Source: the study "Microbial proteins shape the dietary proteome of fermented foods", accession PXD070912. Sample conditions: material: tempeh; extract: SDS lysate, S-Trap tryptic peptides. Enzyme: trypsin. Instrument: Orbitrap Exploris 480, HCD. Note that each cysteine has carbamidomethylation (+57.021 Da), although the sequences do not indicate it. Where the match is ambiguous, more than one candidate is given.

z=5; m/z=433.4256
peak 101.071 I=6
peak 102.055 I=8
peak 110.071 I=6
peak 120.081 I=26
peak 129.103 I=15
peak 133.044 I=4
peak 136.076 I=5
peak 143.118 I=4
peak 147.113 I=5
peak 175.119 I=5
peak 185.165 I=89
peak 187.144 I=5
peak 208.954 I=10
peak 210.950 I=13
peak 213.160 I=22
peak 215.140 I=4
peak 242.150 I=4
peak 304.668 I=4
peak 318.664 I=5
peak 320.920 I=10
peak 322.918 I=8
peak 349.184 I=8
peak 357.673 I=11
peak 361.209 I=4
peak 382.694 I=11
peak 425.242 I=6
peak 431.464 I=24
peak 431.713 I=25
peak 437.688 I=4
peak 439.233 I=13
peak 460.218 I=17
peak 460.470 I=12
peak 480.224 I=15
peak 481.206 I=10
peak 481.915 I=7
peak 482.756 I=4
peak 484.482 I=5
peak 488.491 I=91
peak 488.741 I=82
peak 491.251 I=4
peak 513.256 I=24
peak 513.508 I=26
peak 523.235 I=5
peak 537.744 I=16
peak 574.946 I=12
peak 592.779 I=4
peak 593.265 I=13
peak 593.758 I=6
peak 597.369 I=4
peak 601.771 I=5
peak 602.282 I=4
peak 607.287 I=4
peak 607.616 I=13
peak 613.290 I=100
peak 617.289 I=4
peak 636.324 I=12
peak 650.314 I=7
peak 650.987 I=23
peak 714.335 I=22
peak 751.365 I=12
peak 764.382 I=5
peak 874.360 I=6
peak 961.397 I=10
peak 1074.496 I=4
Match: LVIDGRGHLQISCPHMSSR
ID confidence: secure, 99%
Mods: only the fixed ones | Error: +3.6 ppm | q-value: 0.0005 | Precursor neutral mass: 2162.092 Da | Stretches of unproven order: L1-V2, G5-L9
Annotated peaks:
m/z 101.071: Imm-Q
m/z 110.071: Imm-H
m/z 133.044: Imm-C(cam)
m/z 175.119: y1
m/z 185.165: a2
m/z 213.160: b2
m/z 242.150: internal-LQ
m/z 349.184: y3
m/z 357.673: y6++
m/z 437.688: y7++
m/z 480.224: y4
m/z 481.206: y8++
m/z 537.744: y9++
m/z 574.946: y15+++
m/z 592.779: y10-H2O++
m/z 593.265: y10-NH3++
m/z 601.771: y10++
m/z 613.290: y16+++
m/z 617.289: y5
m/z 650.987: y17+++
m/z 714.335: y6
m/z 874.360: y7
m/z 961.397: y8
m/z 1074.496: y9